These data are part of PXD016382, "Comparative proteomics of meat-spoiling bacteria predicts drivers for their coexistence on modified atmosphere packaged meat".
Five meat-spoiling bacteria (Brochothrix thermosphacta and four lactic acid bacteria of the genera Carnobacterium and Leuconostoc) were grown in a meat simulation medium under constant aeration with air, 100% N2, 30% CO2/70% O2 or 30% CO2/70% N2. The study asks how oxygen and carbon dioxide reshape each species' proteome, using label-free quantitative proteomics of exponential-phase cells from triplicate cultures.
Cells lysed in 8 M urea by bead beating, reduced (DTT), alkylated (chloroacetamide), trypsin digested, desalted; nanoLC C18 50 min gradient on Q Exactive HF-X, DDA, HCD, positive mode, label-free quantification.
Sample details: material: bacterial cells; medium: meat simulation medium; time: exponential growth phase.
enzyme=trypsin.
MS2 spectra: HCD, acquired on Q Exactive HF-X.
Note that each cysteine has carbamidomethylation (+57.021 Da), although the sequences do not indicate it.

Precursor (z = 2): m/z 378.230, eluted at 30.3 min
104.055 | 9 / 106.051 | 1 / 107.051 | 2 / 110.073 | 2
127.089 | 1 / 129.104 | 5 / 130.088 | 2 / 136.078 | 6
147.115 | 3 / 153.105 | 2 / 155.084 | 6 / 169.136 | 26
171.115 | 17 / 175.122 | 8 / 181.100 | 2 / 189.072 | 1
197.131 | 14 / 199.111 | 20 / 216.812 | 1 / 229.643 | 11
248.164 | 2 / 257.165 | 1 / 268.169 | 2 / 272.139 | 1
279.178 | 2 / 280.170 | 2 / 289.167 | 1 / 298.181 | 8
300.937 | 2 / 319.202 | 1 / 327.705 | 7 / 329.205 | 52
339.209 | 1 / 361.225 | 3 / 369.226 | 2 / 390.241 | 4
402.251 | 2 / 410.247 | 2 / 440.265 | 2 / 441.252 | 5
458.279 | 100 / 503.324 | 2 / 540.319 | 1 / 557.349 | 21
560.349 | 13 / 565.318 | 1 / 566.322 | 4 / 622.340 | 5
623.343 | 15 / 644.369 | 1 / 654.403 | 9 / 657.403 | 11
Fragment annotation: 175.12 y1; 361.23 y3; 458.28 y4; 229.64 y4++; 557.35 y5; 279.18 y5++; 654.40 y6; 327.71 y6++; 199.11 b2; 298.18 b3; 257.17 y2-NH3; 440.27 y4-H2O; 441.25 y4-NH3; 540.32 y5-NH3; 181.10 b2-H2O; 280.17 b3-H2O; 171.12 a2; 369.23 prec-H2O++
Interpretation: TPVPSVR - 99%
Calculated monoisotopic mass: 754.4337 Da | Explained intensity: 52% | Precursor neutral mass: 754.445 Da
Probably mixed in: VPGIAATK, 2+, precursor 378.74. Ions: 147.12 y1; 197.13 b2; 248.16 y2; 319.20 y3; 390.24 y4; 503.32 y5; 560.35 y6; 657.40 y7